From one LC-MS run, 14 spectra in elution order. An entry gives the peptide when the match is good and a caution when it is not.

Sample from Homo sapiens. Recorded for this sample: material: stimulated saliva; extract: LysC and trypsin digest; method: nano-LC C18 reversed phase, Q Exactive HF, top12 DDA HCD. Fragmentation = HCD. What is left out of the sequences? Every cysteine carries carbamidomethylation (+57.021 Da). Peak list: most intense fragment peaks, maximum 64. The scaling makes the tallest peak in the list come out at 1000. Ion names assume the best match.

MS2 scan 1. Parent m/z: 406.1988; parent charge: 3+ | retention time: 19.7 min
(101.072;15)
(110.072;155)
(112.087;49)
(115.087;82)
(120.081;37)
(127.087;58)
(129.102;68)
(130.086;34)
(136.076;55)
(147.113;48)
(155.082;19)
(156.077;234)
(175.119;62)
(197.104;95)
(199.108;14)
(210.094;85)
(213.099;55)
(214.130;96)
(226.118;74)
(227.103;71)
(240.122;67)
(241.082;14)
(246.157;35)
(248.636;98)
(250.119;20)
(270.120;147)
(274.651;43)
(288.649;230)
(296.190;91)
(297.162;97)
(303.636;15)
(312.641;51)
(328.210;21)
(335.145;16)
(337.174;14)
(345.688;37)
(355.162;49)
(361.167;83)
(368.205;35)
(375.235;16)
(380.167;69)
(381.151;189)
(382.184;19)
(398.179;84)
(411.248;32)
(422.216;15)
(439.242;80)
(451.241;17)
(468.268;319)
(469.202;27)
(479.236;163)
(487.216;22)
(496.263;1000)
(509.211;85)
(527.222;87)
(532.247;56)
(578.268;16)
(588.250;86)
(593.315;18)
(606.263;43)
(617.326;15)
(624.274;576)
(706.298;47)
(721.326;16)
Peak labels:
y1 156.077
y2 213.099
y3 270.120
y4 398.179
y5 527.222
y6 624.274
y6 2+ 312.641
y7 721.326
y7 2+ 361.167
b2 214.130
b4 439.242
b5 496.263
b5 2+ 248.636
b6 593.315
b6 2+ 297.162
b7 2+ 345.688
y4-H2O 380.167
y4-NH3 381.151
b2-NH3 197.104
b4-NH3 422.216
b5-NH3 479.236
b5-NH3 2+ 240.122
b6-NH3 2+ 288.649
b7-NH3 2+ 337.174
a4 411.248
a5 468.268
int GP-CO 127.087
int GP 155.082
int PQ[Deamidated]-CO 199.108
int PQ 226.118
int PQ[Deamidated] 227.103
int PQ[Deamidated]Q 355.162
int PQ[Deamidated]QGG 469.202
immonium Q 101.072
immonium H 110.072
immonium R-NH3 112.087
Peptide candidates:
* GRPQGPPQ[Deamidated]QGGH	98%
Calculated mass: 1215.5745 Da | Share of listed intensity explained: 79% | Protein: Salivary acidic proline-rich phosphoprotein 1/2 (PRH1, P02810) | Observed mass: 1215.575 Da | Stretches of unproven order: G1-R2, P3-Q4

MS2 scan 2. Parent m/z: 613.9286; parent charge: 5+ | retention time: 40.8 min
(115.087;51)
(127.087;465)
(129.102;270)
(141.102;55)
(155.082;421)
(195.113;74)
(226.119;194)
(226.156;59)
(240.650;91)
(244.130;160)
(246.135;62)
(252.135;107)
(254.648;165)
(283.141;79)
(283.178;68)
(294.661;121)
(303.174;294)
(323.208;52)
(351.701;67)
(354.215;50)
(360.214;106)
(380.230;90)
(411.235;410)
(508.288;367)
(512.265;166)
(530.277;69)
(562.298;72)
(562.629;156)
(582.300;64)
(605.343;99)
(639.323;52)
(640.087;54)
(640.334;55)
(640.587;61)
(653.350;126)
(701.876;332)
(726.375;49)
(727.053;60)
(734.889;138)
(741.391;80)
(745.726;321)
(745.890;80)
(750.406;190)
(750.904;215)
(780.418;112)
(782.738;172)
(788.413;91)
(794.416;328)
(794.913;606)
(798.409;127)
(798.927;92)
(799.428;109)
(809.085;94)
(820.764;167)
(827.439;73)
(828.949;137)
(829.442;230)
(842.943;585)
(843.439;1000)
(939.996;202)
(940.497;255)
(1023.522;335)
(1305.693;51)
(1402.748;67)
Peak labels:
y8 741.391
y9 798.409
y11 1023.522
y11 2+ 512.265
y14 1305.693
y14 2+ 653.350
y15 1402.748
y15 2+ 701.876
y16 2+ 750.406
y17 2+ 798.927
y18 2+ 827.439
y20 2+ 939.996
y24 3+ 745.726
y25 3+ 788.413
y26 3+ 820.764
b2 226.156
b3 354.215
b4 411.235
b5 508.288
b5 2+ 254.648
b6 605.343
b6 2+ 303.174
b7 2+ 351.701
b15 2+ 734.889
y1-H2O 129.102
b5-NH3 2+ 246.135
b6-NH3 2+ 294.661
b15-NH3 2+ 726.375
int GPP 252.135
int PQG 283.141
int PGK 283.178
int PPGK 380.230
int PQGGNK 582.300
y16 2+ isotope 750.904
y17 2+ isotope 799.428
y20 2+ isotope 940.497
Peptide candidates:
* KPQGPPPQGGNKPQGPPPPGKPQGPPAQGGSK selected as M+1	90%
Calculated mass: 3063.6002 Da | Share of listed intensity explained: 50% | Protein: Basic salivary proline-rich protein 1 (PRB1, P04280) | Location: 300-331 | Observed mass: 3064.607 Da (M+1 peak) | Stretches of unproven order: K1-P2, G9-K12, P13-Q14, P19-K21, P22-Q23, P25-K32

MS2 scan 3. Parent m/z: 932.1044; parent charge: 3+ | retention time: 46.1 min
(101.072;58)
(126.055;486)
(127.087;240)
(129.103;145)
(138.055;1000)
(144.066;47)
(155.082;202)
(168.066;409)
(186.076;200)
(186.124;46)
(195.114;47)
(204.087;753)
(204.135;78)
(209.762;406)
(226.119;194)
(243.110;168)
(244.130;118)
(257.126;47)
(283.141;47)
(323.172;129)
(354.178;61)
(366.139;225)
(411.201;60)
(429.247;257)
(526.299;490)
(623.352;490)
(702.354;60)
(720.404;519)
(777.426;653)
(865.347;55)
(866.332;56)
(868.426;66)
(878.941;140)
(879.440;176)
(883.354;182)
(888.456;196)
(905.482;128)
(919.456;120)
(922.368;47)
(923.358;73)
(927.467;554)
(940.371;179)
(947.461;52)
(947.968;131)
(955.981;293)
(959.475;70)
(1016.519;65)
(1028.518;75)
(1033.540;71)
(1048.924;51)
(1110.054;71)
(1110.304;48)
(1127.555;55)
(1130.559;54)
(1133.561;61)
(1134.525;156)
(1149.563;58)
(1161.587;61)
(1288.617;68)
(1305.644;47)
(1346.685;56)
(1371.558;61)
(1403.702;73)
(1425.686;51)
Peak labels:
y2 204.135
y4 429.247
y5 526.299
y6 623.352
y7 720.404
y8 777.426
y9 905.482
y10 1033.540
y11 1161.587
y13 1346.685
y14 1403.702
y14 2+ 702.354
y17 2+ 878.941
y18 2+ 927.467
y19 2+ 955.981
b2 243.110
b8 883.354
b9 940.371
y1-H2O 129.103
y2-H2O 186.124
y9-NH3 888.456
y10-NH3 1016.519
y19-NH3 2+ 947.461
b8-H2O 865.347
b8-NH3 866.332
b9-H2O 922.368
b9-NH3 923.358
int GP-CO 127.087
int GP 155.082
int PP 195.114
int PQ 226.119
int QQ 257.126
int GPQ 283.141
int PPQ 323.172
int PQQ 354.178
int GPQQ 411.201
immonium Q 101.072
y17 2+ isotope 879.440
y19-NH3 2+ isotope 947.968
Peptide candidates:
* NQDDGPQQGPPQQGGQQQQGPPPPQGK selected as M+1	90%
Calculated mass: 2792.2862 Da | Share of listed intensity explained: 58% | Observed mass: 2793.291 Da (M+1 peak) | Stretches of unproven order: N1-Q2, D3-Q8, P11-Q13, G15-Q16, P24-Q25, G26-K27

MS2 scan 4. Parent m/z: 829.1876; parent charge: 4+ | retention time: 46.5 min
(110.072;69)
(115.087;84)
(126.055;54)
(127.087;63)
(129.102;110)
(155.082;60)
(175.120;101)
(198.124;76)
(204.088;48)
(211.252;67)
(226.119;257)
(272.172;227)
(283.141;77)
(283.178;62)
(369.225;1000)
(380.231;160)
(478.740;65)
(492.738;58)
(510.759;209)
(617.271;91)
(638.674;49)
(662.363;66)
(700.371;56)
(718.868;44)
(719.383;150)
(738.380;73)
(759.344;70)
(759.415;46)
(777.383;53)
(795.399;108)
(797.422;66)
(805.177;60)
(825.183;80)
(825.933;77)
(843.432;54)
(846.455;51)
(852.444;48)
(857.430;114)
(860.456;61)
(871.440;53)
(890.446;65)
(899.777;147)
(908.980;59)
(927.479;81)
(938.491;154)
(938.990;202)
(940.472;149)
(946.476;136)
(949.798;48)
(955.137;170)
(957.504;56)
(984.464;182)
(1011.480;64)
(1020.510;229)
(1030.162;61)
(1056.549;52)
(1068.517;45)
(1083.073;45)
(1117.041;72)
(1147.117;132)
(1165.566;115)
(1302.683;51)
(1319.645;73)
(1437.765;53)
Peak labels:
y7 738.380
y8 795.399
y10 1020.510
y10 2+ 510.759
y13 1302.683
y14 2+ 700.371
y16 2+ 797.422
y17 2+ 825.933
y19 2+ 938.491
b4 380.231
b7 662.363
b8 759.415
b15 1437.765
b15 2+ 719.383
b18 2+ 860.456
b19 2+ 908.980
b20 2+ 957.504
b20 3+ 638.674
b23 2+ 1083.073
b24 2+ 1147.117
y1-H2O 129.102
y8-H2O 777.383
int PQG 283.141
int PGK 283.178
y19 2+ isotope 938.990
Peptide candidates:
* PPGKPQGPPPQGGNKPQGPPPPGKPQGPPPQGDK selected as M+1	90%
Calculated mass: 3311.7163 Da | Share of listed intensity explained: 36% | Observed mass: 3312.721 Da (M+1 peak) | Stretches of unproven order: P1-K4, P5-G7, P9-K15, P16-Q17, P22-G23, P25-Q26, P28-K34

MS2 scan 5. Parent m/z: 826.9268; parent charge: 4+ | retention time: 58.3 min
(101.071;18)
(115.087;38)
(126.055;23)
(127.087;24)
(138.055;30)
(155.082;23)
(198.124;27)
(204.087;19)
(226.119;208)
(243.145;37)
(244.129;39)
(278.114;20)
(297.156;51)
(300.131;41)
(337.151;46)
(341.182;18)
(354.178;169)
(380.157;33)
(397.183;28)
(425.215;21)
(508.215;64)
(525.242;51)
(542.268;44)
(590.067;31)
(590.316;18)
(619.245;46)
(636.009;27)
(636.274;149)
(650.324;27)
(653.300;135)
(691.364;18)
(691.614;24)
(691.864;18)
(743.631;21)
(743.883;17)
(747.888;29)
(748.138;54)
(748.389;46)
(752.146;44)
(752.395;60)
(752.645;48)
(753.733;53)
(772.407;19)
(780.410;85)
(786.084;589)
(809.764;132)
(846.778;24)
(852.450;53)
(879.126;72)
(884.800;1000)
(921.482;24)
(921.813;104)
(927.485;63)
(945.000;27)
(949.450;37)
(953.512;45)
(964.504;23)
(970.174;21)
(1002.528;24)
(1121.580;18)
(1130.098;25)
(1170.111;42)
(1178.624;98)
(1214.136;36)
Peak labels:
y2 244.129
y3 341.182
y18 2+ 953.512
y18 3+ 636.009
y22 2+ 1130.098
y22 3+ 753.733
y23 2+ 1178.624
y23 3+ 786.084
y24 2+ 1214.136
y24 3+ 809.764
y25 3+ 852.450
y26 3+ 884.800
y27 3+ 927.485
y28 3+ 970.174
y29 3+ 1002.528
b4 300.131
b5 397.183
b6 525.242
b7 653.300
b10 949.450
y2-H2O 226.119
y18-NH3 2+ 945.000
y22-NH3 2+ 1121.580
y23-NH3 2+ 1170.111
b5-NH3 380.157
b6-NH3 508.215
b7-NH3 636.274
a2 101.071
int GP-CO 127.087
int GP 155.082
int PQA 297.156
int PQQ 354.178
int QPQA 425.215
int PQQPQA 650.324
Peptide candidates:
* AGGNPQQPQAPPAGQPQGPPRPPQGGRPSRPPQ	90%
Calculated mass: 3303.6722 Da | Share of listed intensity explained: 75% | Observed mass: 3303.678 Da | Stretches of unproven order: A1-N4, P12-Q15, P16-R30, P32-Q33

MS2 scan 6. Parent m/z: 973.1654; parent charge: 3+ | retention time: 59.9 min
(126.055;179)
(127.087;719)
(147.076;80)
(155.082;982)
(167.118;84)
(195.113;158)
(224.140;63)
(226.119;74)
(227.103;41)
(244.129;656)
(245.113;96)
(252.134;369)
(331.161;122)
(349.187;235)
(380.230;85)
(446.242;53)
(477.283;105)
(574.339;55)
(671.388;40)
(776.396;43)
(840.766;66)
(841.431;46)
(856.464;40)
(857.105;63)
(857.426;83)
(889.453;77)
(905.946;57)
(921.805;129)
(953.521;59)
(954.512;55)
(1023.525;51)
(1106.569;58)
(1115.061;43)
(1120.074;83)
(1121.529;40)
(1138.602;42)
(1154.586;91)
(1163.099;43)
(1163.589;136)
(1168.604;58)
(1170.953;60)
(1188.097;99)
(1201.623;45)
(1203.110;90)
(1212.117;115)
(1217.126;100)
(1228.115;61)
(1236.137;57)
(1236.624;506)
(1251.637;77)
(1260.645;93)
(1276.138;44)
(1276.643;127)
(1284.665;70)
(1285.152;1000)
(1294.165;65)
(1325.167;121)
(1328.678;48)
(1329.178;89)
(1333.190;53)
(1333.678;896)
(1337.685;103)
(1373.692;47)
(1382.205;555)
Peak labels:
y1 147.076
y2 244.129
y3 331.161
y11 1121.529
y17 2+ 857.426
y18 2+ 905.946
y24 2+ 1188.097
y25 2+ 1236.624
y26 2+ 1285.152
y27 2+ 1333.678
y27 3+ 889.453
y28 2+ 1382.205
y28 3+ 921.805
b2 155.082
b3 252.134
b4 349.187
b5 446.242
b25 2+ 1201.623
b27 2+ 1294.165
b28 2+ 1337.685
y2-H2O 226.119
y2-NH3 227.103
y25-NH3 2+ 1228.115
y26-H2O 2+ 1276.138
y26-NH3 2+ 1276.643
y27-NH3 2+ 1325.167
y28-NH3 2+ 1373.692
b14-NH3 1284.665
b28-H2O 2+ 1328.678
b28-NH3 2+ 1329.178
a2 127.087
a3 224.140
int PP-CO 167.118
int PP 195.113
int PPGK 380.230
int PPPGK 477.283
int PPPPGK 574.339
Peptide candidates:
* GPPPPPPGKPQGPPPQGGRPQ[Deamidated]GPPQGQSPQ	45%
* GPPPPPPGKPQGPPPQGGRPQGPPQ[Deamidated]GQSPQ	35%
* GPPPPPPGKPQGPPPQGGRPQGPPQGQ[Deamidated]SPQ	5%
Protein: Salivary acidic proline-rich phosphoprotein 1/2 (PRH1, P02810) | Location: 137-166 | Observed mass: 2916.474 Da

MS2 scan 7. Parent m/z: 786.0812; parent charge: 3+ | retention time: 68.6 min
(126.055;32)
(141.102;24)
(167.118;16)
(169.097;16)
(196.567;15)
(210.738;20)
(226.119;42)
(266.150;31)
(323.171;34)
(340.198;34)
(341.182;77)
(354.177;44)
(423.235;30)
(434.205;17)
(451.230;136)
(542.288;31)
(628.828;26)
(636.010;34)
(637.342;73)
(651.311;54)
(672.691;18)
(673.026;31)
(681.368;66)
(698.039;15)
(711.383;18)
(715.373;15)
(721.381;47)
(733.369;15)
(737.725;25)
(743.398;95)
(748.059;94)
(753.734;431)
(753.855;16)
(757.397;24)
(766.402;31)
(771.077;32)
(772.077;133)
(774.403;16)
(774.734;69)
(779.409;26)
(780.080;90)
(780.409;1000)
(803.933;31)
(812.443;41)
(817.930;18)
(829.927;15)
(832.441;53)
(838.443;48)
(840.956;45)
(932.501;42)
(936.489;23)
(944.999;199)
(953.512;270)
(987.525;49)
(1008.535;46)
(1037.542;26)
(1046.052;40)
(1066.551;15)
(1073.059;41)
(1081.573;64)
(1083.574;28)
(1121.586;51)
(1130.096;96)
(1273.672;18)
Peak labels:
y3 341.182
y6 681.368
y12 1273.672
y12 2+ 637.342
y15 2+ 812.443
y16 2+ 840.956
y18 2+ 953.512
y20 2+ 1046.052
y21 2+ 1081.573
y21 3+ 721.381
y22 2+ 1130.096
y22 3+ 753.734
b3 266.150
b4 323.171
b5 451.230
b8 733.369
b11 1083.574
b11 2+ 542.288
b17 2+ 838.443
b20 2+ 1008.535
y2-H2O 226.119
y12-NH3 2+ 628.828
y15-NH3 2+ 803.933
y16-NH3 2+ 832.441
y18-NH3 2+ 944.999
y20-NH3 2+ 1037.542
y21-NH3 2+ 1073.059
y22-NH3 2+ 1121.586
b5-NH3 434.205
b11-NH3 1066.551
b17-NH3 2+ 829.927
a2 167.118
a5 423.235
precursor-H2O 3+ 780.080
precursor-NH3 3+ 780.409
int PA-CO 141.102
int PA 169.097
int QPQ 354.177
Peptide candidates:
* PPAGQPQGPPRPPQGGRPSRPPQ	90%
Calculated mass: 2355.2308 Da | Share of listed intensity explained: 77% | Observed mass: 2355.222 Da | Stretches of unproven order: P6-Q7, P9-R11, P12-R17, P18-R20, P21-Q23

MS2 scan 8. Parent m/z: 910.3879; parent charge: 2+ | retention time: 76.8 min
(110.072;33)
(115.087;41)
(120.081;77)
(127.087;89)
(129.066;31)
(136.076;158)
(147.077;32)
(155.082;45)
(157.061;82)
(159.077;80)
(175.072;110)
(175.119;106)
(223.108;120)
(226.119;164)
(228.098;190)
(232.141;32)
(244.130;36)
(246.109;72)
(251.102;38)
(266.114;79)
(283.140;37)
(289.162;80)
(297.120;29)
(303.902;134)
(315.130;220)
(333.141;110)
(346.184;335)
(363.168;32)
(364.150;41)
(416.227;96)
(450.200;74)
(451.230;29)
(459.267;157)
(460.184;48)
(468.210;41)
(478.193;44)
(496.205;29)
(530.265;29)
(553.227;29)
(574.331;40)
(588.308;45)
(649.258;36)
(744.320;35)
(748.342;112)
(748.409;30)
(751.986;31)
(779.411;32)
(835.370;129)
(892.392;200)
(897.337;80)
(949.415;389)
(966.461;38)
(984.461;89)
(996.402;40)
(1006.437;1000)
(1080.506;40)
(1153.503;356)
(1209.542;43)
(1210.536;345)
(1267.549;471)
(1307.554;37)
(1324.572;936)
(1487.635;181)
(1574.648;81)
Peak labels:
y1 175.119
y2 232.141
y3 289.162
y4 346.184
y5 459.267
y6 588.308
y7 748.342
y8 835.370
y9 892.392
y10 949.415
y11 1006.437
y12 1153.503
y13 1210.536
y14 1267.549
y15 1324.572
y16 1487.635
y16 2+ 744.320
b2 175.072
b3 246.109
b4 333.141
b5 496.205
b6 553.227
y15-NH3 1307.554
b2-H2O 157.061
b3-H2O 228.098
b4-H2O 315.130
b5-H2O 478.193
b8-H2O 649.258
a2 147.077
a5 468.210
int SA 159.077
int SY-CO 223.108
int SY 251.102
int CQ[Deamidated]LG 460.184
immonium F 120.081
immonium Y 136.076
Peptide candidates:
* SSASYGGGFGGGSCQ[Deamidated]LGGGR	99%
Calculated mass: 1818.7591 Da | Share of listed intensity explained: 81% | Protein: Keratin, type I cytoskeletal 13 (KRT13, P13646) | Location: 8-27 | Observed mass: 1818.761 Da | Stretches of unproven order: none

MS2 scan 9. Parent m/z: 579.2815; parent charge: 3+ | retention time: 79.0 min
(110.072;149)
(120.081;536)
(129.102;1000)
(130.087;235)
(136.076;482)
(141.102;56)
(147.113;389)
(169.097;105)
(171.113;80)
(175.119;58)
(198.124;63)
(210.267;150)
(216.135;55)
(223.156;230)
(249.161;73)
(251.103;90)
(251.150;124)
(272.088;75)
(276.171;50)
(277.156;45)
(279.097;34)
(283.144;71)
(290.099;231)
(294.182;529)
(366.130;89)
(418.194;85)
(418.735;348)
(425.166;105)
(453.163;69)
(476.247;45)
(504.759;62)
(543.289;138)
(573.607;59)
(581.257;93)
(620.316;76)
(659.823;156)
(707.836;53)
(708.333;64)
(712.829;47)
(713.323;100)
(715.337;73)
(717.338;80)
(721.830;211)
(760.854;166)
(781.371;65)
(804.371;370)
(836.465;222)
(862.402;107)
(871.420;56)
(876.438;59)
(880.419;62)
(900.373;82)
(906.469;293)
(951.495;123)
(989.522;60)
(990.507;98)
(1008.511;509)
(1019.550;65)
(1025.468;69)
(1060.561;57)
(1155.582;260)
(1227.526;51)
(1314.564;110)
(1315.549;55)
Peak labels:
y1 147.113
y2 294.182
y7 836.465
y7 2+ 418.735
y8 951.495
y8 2+ 476.247
y9 1008.511
y9 2+ 504.759
y10 1155.582
y11 2+ 659.823
y12 2+ 717.338
y13 2+ 760.854
y14 2+ 804.371
b2 216.135
b4 418.194
b5 581.257
b8 900.373
b13 2+ 721.830
y1-H2O 129.102
y1-NH3 130.087
y2-H2O 276.171
y2-NH3 277.156
y9-H2O 990.507
y12-H2O 2+ 708.333
b2-H2O 198.124
b13-H2O 2+ 712.829
b13-NH3 2+ 713.323
precursor-NH3 3+ 573.607
int DY-CO 251.103
int SSD-H2O 272.088
int DY 279.097
int SSD 290.099
int SDY 366.130
int SSDY 453.163
immonium F 120.081
immonium Y 136.076
Peptide candidates:
* KSSDYFGN[Deamidated]GRVTEFK	99%
Calculated mass: 1734.8213 Da | Share of listed intensity explained: 73% | Observed mass: 1734.823 Da | Stretches of unproven order: G9-E13

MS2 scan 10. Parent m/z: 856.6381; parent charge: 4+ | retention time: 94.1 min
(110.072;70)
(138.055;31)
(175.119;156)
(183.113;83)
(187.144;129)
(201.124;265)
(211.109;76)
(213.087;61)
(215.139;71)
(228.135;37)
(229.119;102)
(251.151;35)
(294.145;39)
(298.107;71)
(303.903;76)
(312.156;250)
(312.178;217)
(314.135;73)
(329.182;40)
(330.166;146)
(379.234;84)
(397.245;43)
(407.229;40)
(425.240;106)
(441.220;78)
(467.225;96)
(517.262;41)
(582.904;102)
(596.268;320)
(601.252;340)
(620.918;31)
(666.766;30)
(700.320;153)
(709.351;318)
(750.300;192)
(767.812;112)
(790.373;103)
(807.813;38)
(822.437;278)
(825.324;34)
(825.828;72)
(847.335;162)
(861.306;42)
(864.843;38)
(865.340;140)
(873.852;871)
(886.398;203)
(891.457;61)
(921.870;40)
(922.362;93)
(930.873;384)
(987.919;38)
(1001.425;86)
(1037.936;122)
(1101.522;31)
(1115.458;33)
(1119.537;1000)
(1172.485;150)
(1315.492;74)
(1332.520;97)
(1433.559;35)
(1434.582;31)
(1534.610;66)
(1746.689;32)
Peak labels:
y1 175.119
y2 312.178
y3 441.220
y4 601.252
y5 700.320
y6 886.398
y7 1001.425
y8 1115.458
y9 1172.485
y10 1332.520
y10 2+ 666.766
y11 1433.559
y12 1534.610
y12 2+ 767.812
y13 2+ 825.324
y14 1746.689
y14 2+ 873.852
y14 3+ 582.904
y15 2+ 930.873
y15 3+ 620.918
y17 2+ 1037.936
y10-NH3 1315.492
y14-H2O 2+ 864.843
y14-NH3 2+ 865.340
y15-H2O 2+ 921.870
y15-NH3 2+ 922.362
int VT-H2O 183.113
int TI-CO 187.144
int VT 201.124
int EV-H2O 211.109
int PD 213.087
int TI 215.139
int IN 228.135
int EV 229.119
int EVT-H2O 312.156
int PDT 314.135
int TIN 329.182
int EVT 330.166
immonium H 110.072
Peptide candidates:
* [Acetyl]-VGPPNDNGVTKEVTINPDTTCGNDWVCEHR	99%
Calculated mass: 3422.5256 Da | Share of listed intensity explained: 60% | Observed mass: 3422.523 Da | Stretches of unproven order: V1-V13, T14-I15

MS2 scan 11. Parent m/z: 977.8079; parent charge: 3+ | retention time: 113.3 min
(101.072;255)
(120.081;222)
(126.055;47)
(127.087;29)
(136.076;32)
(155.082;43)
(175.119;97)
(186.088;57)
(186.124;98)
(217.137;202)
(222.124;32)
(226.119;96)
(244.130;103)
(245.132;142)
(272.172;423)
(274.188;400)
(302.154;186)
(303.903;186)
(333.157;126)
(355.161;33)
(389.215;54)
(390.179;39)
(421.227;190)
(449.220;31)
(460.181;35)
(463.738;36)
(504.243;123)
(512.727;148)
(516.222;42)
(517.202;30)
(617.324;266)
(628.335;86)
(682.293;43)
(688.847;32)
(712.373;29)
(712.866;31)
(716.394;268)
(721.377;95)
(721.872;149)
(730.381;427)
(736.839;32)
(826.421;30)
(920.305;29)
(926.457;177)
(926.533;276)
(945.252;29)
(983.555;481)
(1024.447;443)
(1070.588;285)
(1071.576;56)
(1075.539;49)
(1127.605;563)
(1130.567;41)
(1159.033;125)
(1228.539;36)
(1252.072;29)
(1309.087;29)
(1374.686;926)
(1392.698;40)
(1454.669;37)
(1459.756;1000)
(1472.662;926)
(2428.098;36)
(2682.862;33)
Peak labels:
y1 175.119
y2 274.188
y3 389.215
y4 504.243
y5 617.324
y6 716.394
y8 926.533
y9 983.555
y10 1070.588
y11 1127.605
y12 2+ 628.335
y14 1459.756
y14 2+ 730.381
b14 1472.662
y14-H2O 2+ 721.377
y14-NH3 2+ 721.872
a2 186.124
int PG-CO 127.087
int PG 155.082
int NA 186.088
int APG 226.119
int FGQ 333.157
int FGQG 390.179
immonium Q 101.072
immonium F 120.081
Peptide candidates:
* [Carbamyl]-LGCGWAMSAPGNARFGQGSGPIVLDDVR	90%
Calculated mass: 2930.3916 Da | Share of listed intensity explained: 61% | Protein: Scavenger receptor cysteine-rich domain-containing protein DMBT1 (DMBT1, Q9UGM3) | Observed mass: 2930.402 Da | Stretches of unproven order: L1-R14, F15-G16, P21-I22

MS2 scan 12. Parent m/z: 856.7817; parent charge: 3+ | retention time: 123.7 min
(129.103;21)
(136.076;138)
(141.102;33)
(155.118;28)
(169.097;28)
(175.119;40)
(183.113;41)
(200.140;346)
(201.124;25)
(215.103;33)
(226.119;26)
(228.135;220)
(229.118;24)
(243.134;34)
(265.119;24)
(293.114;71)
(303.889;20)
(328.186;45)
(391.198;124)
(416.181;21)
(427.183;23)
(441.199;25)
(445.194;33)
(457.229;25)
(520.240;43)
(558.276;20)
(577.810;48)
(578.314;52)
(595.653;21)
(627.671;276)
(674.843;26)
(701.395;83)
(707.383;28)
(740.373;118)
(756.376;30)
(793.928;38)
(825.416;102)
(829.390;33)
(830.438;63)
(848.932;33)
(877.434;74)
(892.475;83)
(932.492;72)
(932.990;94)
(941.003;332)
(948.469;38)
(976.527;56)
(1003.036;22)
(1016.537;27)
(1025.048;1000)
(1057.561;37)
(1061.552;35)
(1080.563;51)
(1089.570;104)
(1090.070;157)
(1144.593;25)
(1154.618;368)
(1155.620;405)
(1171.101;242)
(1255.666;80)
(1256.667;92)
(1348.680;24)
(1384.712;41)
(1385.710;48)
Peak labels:
y1 175.119
y6 707.383
y16 2+ 892.475
y17 2+ 941.003
y18 2+ 976.527
y19 2+ 1025.048
y20 2+ 1089.570
y21 2+ 1171.101
b2 228.135
b3 391.198
b4 520.240
y8-NH3 932.492
y19-NH3 2+ 1016.537
y20-H2O 2+ 1080.563
a2 200.140
int PA-CO 141.102
int PA 169.097
int LE 243.134
int YE-CO 265.119
int YE 293.114
immonium Y 136.076
y20 2+ isotope 1090.070
Peptide candidates:
* NIYEPAPPTGPTQRPLETLGNFR	90%
Calculated mass: 2567.3132 Da | Share of listed intensity explained: 54% | Protein: F-box only protein 50 (NCCRP1, Q6ZVX7) | Location: 115-137 | Observed mass: 2567.323 Da | Stretches of unproven order: N1-I2, P8-E17, T18-F22

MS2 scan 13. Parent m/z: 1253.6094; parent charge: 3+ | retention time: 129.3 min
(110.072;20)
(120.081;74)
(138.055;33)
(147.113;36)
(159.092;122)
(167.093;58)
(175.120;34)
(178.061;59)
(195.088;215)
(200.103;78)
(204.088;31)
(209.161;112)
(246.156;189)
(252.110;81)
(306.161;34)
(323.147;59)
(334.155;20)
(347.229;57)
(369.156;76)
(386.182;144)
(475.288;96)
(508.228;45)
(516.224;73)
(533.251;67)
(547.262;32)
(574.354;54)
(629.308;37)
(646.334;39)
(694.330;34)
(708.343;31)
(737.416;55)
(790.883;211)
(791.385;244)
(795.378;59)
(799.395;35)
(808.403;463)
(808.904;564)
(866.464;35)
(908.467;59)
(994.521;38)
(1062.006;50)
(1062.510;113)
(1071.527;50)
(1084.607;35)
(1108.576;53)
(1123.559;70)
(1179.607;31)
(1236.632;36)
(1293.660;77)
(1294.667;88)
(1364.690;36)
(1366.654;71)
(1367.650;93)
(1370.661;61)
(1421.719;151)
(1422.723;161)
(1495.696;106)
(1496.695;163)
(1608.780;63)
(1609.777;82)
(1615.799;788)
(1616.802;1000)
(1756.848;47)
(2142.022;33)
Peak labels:
y1 175.120
y2 246.156
y4 547.262
y5 694.330
y6 795.378
y7 908.467
y9 1108.576
y10 1179.607
y11 1236.632
y12 1293.660
y13 1364.690
y14 1421.719
y16 1615.799
y16 2+ 808.403
b32 2+ 1756.848
y16-H2O 2+ 799.395
int GHG 252.110
int GHGA 323.147
int ILTF 475.288
immonium H 110.072
immonium F 120.081
immonium W 159.092
y16 2+ isotope 808.904
y12 isotope 1294.667
y14 isotope 1422.723
y16 isotope 1616.802
Peptide candidates:
* FMPSDRALVFVDNHDNQRGHGAGGASILTFWDAR selected as M+1	90%
Calculated mass: 3756.7968 Da | Share of listed intensity explained: 60% | Observed mass: 3757.806 Da (M+1 peak) | Stretches of unproven order: F1-R18, G19-H20, S26-I27, W31-D32

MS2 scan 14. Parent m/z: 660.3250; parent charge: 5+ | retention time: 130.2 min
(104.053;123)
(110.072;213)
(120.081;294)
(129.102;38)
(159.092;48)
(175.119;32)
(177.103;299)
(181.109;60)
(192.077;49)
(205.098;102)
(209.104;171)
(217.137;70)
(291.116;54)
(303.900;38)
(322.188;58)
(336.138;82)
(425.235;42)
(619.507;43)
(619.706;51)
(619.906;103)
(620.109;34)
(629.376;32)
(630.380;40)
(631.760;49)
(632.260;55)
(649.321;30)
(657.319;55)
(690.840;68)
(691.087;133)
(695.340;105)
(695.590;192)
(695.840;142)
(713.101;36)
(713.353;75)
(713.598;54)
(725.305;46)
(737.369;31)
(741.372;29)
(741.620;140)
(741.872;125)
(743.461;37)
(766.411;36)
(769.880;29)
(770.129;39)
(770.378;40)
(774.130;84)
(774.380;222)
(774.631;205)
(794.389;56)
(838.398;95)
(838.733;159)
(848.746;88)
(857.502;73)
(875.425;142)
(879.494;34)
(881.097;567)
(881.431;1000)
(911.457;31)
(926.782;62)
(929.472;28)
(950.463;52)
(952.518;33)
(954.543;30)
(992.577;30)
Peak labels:
y19 3+ 794.389
y20 3+ 848.746
y21 3+ 881.097
y22 3+ 926.782
y23 3+ 950.463
y25 5+ 619.507
b2 205.098
b3 336.138
b6 657.319
y1-H2O 129.102
a2 177.103
int LAH 322.188
immonium M 104.053
immonium H 110.072
immonium F 120.081
immonium W 159.092
y25 5+ isotope 619.706
y25 5+ 2nd isotope 619.906
y25 5+ 3rd isotope 620.109
y21 3+ isotope 881.431
Peptide candidates:
* GFMLAHPYGFTRVMSSYRWPRYFENGK	90%
Calculated mass: 3296.5800 Da | Share of listed intensity explained: 51% | Observed mass: 3296.589 Da | Stretches of unproven order: G1-F2, G9-K27